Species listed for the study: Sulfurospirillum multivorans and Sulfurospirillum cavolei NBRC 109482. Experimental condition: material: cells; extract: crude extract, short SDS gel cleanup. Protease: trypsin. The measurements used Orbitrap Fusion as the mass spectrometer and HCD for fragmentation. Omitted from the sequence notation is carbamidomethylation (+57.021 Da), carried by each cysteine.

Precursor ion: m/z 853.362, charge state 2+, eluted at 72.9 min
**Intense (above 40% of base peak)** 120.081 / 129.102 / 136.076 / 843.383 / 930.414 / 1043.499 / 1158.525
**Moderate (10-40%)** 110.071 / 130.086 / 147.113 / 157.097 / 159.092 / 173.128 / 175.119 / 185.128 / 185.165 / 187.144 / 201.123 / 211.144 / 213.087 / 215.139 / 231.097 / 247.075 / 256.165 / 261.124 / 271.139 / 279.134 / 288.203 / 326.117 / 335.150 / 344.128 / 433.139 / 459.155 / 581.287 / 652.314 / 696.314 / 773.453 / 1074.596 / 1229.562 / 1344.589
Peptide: ETMDADLSFDFVCR, very high, 99%
Modifications: only the fixed ones; Elemental formula: C72H108N18O26S2; Cleavages seen: 11 of 13; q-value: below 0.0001; Observed mass: 1704.709 Da; Stretches of unproven order: E1-T2, F11-V12
Annotated peaks:
120.08	F immonium
173.13	internal LS-CO
175.12	y_1
201.12	internal LS
213.09	b_2-H2O
231.10	b_2
247.08	internal MD
335.15	y_2
344.13	b_3-H2O
433.14	internal MDAD
459.16	b_4-H2O
581.29	y_4
696.31	y_5
843.38	y_6
930.41	y_7
1043.50	y_8
1158.53	y_9
1229.56	y_10
1344.59	y_11